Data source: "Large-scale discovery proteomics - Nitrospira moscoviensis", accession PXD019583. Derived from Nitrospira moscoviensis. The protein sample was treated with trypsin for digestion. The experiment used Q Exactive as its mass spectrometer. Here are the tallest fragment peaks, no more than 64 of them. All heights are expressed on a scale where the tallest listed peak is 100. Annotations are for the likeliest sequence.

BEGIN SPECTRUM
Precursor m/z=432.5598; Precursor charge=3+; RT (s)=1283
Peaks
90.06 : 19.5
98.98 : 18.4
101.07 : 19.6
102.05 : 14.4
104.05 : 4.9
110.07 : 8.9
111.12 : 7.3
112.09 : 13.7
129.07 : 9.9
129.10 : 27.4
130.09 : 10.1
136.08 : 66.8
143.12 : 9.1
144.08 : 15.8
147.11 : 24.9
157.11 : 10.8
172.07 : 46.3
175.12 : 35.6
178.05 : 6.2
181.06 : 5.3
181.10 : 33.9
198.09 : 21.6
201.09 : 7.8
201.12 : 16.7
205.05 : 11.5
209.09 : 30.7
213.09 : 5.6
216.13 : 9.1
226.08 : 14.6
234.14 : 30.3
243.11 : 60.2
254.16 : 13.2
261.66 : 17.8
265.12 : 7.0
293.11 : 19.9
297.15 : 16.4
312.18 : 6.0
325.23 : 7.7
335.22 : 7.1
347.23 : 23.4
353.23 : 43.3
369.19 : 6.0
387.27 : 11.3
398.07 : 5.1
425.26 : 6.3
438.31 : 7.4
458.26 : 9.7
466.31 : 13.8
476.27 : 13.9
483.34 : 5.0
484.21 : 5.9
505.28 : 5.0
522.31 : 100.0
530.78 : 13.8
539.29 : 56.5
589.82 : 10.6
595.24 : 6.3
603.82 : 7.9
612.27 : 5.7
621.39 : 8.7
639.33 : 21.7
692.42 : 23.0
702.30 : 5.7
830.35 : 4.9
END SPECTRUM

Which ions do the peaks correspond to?
* 90.06 = y1
* 702.30 = y6
* 830.35 = y7
* 254.16 = b2
* 353.23 = b3
* 466.31 = b4
* 539.29 = b9^2
* 603.82 = b10^2
* 201.09 = y2-H2O
* 335.22 = b3-H2O
* 530.78 = b9-NH3^2
* 325.23 = a3
* 438.31 = a4
* 101.07 = imm Q
* 102.05 = imm E
* 112.09 = imm R-NH3

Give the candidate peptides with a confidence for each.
{"RPVLQDRPDEA": "very strong"}

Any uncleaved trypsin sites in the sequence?
No missed cleavages.

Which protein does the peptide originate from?
N-acetyltransferase, GNAT family (NITMOv2_0247, A0A0K2G6T5), residues 148 to 158.